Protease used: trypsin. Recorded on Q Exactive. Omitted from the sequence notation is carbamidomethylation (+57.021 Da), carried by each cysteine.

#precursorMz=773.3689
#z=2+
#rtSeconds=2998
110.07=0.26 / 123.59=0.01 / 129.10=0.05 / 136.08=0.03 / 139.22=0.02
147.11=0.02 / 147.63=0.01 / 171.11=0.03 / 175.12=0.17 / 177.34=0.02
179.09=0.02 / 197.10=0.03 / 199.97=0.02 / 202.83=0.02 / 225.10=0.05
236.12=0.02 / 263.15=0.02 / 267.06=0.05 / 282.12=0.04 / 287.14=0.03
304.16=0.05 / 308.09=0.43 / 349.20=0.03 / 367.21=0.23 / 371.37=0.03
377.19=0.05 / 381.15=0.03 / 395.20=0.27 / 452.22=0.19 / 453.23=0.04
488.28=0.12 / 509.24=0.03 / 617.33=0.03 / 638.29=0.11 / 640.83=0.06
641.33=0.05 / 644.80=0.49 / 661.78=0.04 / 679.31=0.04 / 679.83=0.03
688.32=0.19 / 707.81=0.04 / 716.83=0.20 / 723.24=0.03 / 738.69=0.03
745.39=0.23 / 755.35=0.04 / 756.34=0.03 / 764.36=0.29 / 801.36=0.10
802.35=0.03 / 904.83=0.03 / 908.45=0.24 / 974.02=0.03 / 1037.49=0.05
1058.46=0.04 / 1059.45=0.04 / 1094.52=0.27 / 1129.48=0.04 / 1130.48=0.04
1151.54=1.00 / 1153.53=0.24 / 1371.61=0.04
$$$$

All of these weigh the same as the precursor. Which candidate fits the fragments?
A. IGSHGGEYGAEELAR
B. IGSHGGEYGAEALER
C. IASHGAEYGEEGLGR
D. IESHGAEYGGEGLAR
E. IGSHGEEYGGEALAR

Select B (IGSHGGEYGAEALER).

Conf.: secure, 99%
Fragment matches: 110.07 imm H | 136.08 imm Y | 171.11 b2 | 175.12 y1 | 197.10 int. SH-28 | 225.10 int. SH | 282.12 int. GSH | 287.14 y2-17 | 304.16 y2 | 367.21 a4 | 377.19 b4-18 | 381.15 int. HGGE | 395.20 b4 | 452.22 b5 | 488.28 y4 | 509.24 b6 | 617.33 y5 | 638.29 b7 | 644.80 y12(2+) | 679.31 y13-18(2+) | 688.32 y13(2+) | 707.81 y14-18(2+) | 716.83 y14(2+) | 745.39 y7 | 764.36 prec-18(2+) | 801.36 b8 | 908.45 y8 | 1037.49 y9 | 1058.46 b11 | 1094.52 y10 | 1129.48 b12 | 1130.48 b12 13C | 1151.54 y11 | 1371.61 b14